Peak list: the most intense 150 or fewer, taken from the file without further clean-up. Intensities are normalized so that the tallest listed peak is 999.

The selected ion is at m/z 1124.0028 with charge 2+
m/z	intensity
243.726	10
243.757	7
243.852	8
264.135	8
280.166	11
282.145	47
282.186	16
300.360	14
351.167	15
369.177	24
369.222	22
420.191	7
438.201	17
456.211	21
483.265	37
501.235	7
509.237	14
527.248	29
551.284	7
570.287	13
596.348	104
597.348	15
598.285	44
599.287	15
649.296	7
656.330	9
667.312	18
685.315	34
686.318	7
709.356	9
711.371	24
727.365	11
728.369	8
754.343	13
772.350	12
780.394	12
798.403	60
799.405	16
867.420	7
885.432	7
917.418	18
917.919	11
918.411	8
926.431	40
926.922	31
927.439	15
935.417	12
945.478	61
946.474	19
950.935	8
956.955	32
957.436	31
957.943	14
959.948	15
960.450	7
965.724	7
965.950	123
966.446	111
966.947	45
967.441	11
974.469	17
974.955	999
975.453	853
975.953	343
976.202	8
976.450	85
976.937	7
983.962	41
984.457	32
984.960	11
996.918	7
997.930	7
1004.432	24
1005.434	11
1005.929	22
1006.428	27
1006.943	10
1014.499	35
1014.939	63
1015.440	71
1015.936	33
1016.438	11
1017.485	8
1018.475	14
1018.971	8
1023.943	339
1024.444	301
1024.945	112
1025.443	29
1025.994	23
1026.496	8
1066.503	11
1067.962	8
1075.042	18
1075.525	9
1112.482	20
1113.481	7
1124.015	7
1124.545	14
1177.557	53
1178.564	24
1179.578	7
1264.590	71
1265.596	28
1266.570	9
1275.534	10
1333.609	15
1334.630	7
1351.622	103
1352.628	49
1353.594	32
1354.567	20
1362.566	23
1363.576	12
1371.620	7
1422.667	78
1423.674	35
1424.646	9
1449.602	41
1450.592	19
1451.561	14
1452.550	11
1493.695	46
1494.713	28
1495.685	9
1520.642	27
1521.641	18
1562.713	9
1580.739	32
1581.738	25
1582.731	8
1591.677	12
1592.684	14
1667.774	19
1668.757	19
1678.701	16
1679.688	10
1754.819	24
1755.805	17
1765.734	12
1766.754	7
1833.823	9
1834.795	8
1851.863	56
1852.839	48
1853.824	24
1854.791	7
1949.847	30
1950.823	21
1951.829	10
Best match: LSPPSSSAASSYS[+79.9663]FSDLNSTR[+6.0201]
Probability: 0.90
Runners-up: LSPPSSSAASSYSFS[+79.9663]DLNSTR[+6.0201] (confidence 0.10)
Modifications: phosphorylation on S13 and a heavy SILAC label on R21; Chemical formula: C85[13C]6H142N25O39P; Calculated monoisotopic mass: 2245.9836 Da; Share of listed intensity explained: 77%; Backbone bonds with an ion: 17 of 20; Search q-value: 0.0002; Taxon: Homo sapiens; Precursor neutral mass: 2245.991 Da; Residues whose order the peaks leave open: L1-S2, P4-S5, T20-R21
Peaks accounted for, assuming the first: 264.135 (internal SPP-H2O); 280.166 (b3-H2O+); 282.145 (internal SPP); 282.186 (y2+); 369.177 (internal SPPS); 369.222 (y3+); 456.211 (internal PPSSS); 483.265 (y4+); 501.235 (internal PSSSAA); 527.248 (internal PPSSSA); 551.284 (b6-H2O+); 596.348 (y5+); 597.348 (y5+ 13C); 656.330 (b7+); 709.356 (b8-H2O+); 711.371 (y6+); 727.365 (b8+); 728.369 (b8+ 13C); 780.394 (b9-H2O+); 798.403 (b9+); 799.405 (b9+ 13C); 867.420 (b10-H2O+); 885.432 (b10+); 926.431 (y18-H3PO4++); 945.478 (y8+); 946.474 (y8+ 13C); 974.955 (y19-H3PO4++); 975.453 (y19-H3PO4++ 13C); 975.953 (y19-H3PO4++ 13C2); 976.450 (y19-H3PO4++ 13C3); 1014.499 (y9-H3PO4+); 1014.939 (y19-H2O++); 1015.440 (y19-H2O++ 13C); 1015.936 (y19-H2O++ 13C2); 1016.438 (y19-H2O++ 13C3); 1018.475 (y20-H3PO4++); 1018.971 (y20-H3PO4++ 13C); 1023.943 (y19++); 1024.444 (y19++ 13C); 1024.945 (y19++ 13C2); 1025.443 (y19++ 13C3); 1112.482 (y9+); 1113.481 (y9+ 13C); 1177.557 (y10-H3PO4+); 1178.564 (y10-H3PO4+ 13C); 1179.578 (y10-H3PO4+ 13C2); 1264.590 (y11-H3PO4+); 1265.596 (y11-H3PO4+ 13C); 1275.534 (y10+); 1351.622 (b14-H3PO4+); 1352.628 (b14-H3PO4+ 13C); 1362.566 (y11+); 1363.576 (y11+ 13C); 1422.667 (y13-H3PO4+); 1423.674 (y13-H3PO4+ 13C); 1449.602 (b14+); 1493.695 (y14-H3PO4+); 1520.642 (y13+); 1521.641 (y13+ 13C); 1580.739 (y15-H3PO4+); 1581.738 (y15-H3PO4+ 13C); 1582.731 (y15-H3PO4+ 13C2); 1591.677 (y14+); 1592.684 (y14+ 13C); 1667.774 (y16-H3PO4+); 1678.701 (y15+); 1754.819 (y17-H3PO4+); 1765.734 (y16+); 1834.795 (y17-H2O+); 1851.863 (y18-H3PO4+); 1949.847 (y18+)

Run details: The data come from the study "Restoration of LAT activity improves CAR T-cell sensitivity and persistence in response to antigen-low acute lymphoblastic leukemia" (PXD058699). The sample originates from Homo sapiens. Experimental condition: strain: Jurkat (CD22BBz CAR clone) co-incubated with NALM6; material: cells; time: 15 min co-incubation; extract: phosphopeptides (TiO2 and Fe-NTA enrichment); fraction: high pH fraction 11. Protease used: trypsin. Tandem mass spectra were obtained on Q Exactive HF-X by means of HCD fragmentation.